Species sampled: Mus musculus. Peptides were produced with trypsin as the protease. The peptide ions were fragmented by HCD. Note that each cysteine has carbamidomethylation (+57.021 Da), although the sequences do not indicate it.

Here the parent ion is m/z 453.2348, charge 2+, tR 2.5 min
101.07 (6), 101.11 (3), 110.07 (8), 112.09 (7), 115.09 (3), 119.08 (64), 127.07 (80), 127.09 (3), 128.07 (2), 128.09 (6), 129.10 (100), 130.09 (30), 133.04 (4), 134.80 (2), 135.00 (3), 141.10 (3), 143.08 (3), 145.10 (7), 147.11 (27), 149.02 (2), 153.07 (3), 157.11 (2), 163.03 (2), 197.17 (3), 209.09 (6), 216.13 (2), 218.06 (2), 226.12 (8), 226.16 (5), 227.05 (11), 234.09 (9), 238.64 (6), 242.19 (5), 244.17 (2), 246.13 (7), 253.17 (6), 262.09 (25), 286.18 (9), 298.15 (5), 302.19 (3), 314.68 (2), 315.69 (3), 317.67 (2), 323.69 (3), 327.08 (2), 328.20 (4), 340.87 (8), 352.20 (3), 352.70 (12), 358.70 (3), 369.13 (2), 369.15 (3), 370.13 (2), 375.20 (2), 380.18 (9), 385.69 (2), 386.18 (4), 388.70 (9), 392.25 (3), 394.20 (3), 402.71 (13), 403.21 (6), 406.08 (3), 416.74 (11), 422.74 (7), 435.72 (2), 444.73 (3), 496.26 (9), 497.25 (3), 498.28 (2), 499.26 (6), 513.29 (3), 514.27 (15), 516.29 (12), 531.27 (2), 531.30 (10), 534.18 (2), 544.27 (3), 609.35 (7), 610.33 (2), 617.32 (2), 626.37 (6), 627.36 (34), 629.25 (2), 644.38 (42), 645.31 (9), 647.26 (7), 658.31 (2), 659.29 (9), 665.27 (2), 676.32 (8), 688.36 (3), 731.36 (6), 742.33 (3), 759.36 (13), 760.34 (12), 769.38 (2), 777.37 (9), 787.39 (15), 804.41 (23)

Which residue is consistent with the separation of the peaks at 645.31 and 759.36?
It works out to 114.05, which fits asparagine (N) (residue mass 114.04).

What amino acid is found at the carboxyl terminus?
Lysine (K).

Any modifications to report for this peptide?
No.

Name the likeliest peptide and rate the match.
* TCIRNNK (prob. 0.99)

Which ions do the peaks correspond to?
* 147.11 = y1
* 375.20 = y3
* 531.30 = y4
* 644.38 = y5
* 804.41 = y6
* 402.71 = y6²⁺
* 262.09 = b2
* 531.27 = b4
* 645.31 = b5
* 759.36 = b6
* 380.18 = b6²⁺
* 129.10 = y1-H2O
* 130.09 = y1-NH3
* 513.29 = y4-H2O
* 514.27 = y4-NH3
* 627.36 = y5-NH3
* 787.39 = y6-NH3
* 394.20 = y6-NH3²⁺
* 742.33 = b6-NH3
* 234.09 = a2
* 617.32 = a5
* 731.36 = a6
* 444.73 = precursor-NH3²⁺
* 498.28 = IRNN internal
* 544.27 = CIRN internal
* 101.11 = immonium K
* 112.09 = immonium R-NH3
* 133.04 = immonium C(cam)

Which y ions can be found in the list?
y1, y3, y4, y5 and y6.

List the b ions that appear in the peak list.
b2, b4, b5 and b6.

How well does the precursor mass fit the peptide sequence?
The deviation from the calculated m/z of 453.2347 is +0.2 ppm.

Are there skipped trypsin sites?
No cut occurred after R4, so the count is 1.